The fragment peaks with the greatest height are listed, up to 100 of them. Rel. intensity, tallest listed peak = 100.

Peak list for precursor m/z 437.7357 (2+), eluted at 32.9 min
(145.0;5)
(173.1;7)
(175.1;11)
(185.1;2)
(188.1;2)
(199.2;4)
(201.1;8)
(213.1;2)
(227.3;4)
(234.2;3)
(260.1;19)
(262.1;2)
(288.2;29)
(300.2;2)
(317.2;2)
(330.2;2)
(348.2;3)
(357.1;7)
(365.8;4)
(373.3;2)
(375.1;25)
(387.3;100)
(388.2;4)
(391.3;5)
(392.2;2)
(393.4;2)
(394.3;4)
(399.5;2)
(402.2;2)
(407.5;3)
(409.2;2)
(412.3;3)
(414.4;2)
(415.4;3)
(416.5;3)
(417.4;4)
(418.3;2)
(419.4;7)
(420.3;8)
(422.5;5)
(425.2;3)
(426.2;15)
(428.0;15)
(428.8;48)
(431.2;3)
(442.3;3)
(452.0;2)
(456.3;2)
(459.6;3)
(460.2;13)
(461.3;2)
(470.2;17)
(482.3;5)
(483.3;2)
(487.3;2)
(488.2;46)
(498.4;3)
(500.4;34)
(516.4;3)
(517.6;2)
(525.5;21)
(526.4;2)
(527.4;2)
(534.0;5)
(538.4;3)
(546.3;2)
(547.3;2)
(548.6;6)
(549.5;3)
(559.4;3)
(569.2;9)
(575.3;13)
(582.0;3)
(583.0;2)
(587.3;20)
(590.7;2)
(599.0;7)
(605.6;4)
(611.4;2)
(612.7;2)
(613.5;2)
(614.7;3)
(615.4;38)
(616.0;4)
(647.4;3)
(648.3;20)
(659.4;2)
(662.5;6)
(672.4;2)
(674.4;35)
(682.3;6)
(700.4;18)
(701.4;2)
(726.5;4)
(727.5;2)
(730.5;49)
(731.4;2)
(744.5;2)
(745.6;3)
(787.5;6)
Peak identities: {"175.1": "y1", "288.2": "y2", "387.3": "y3", "500.4": "y4", "615.4": "y5", "730.5": "y6", "787.5": "y7", "145.0": "b2", "260.1": "b3", "375.1": "b4", "488.2": "b5", "587.3": "b6", "700.4": "b7", "357.1": "b4-H2O", "470.2": "b5-H2O", "569.2": "b6-H2O", "682.3": "b7-H2O", "460.2": "a5", "428.8": "parent-H2O^2", "388.2": "y3 isotope", "701.4": "b7 isotope", "731.4": "y6 isotope"}
Best match: SGDDIVLR, probability 99%
Formula: C36H63N11O14
Error: +1.4 ppm
Explained intensity: 60%
Bonds covered: 7 of 7
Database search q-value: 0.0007
Source protein: GTPase Obg (obg, A0A1M5ZGL2)
Position in protein: 83-90
Organism: Butyrivibrio fibrisolvens
Precursor neutral mass: 873.457 Da

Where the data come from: Sample details: medium: YCFA medium. The protease used was trypsin. Fragmentation by CID. Expect fragment mass errors of up to 0.5 m/z.